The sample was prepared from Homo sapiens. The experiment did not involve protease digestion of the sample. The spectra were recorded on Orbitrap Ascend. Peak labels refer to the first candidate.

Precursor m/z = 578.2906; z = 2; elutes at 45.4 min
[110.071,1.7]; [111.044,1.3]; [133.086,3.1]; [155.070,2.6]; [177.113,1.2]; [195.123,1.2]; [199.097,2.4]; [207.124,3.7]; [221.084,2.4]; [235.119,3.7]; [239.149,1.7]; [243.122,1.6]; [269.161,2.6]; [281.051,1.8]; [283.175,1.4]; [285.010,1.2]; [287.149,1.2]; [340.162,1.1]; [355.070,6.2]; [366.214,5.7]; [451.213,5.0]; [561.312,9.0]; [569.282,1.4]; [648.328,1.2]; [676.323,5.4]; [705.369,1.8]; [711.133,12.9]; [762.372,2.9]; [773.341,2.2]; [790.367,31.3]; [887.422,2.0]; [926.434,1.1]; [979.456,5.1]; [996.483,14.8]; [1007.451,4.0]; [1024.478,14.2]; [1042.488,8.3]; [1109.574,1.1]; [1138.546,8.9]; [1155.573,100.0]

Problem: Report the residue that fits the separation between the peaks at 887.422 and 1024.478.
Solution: Gap: 137.056 | Match: histidine (H) | Residue mass: 137.059

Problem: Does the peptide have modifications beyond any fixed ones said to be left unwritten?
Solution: No modification to report.

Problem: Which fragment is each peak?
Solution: y2 +HI (269.161), y3 +P (366.214), y6 +PQN (705.369), b3 +RYM (451.213), b5 +PQ (676.323), b6 +N (790.367), b7 +P (887.422), b8 +H (1024.478), b6-NH3 (773.341), b8-NH3 (1007.451), a5 (648.328), a6 (762.372), a8 (996.483), p-H2O++ (569.282), p (1155.573), int. PQN (340.162), imm. H (110.071)

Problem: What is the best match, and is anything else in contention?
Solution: RYMPQNPHI (prob. 99%)

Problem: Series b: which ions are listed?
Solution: b3, b5, b6, b7 and b8.

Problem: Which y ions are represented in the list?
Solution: y2, y3 and y6.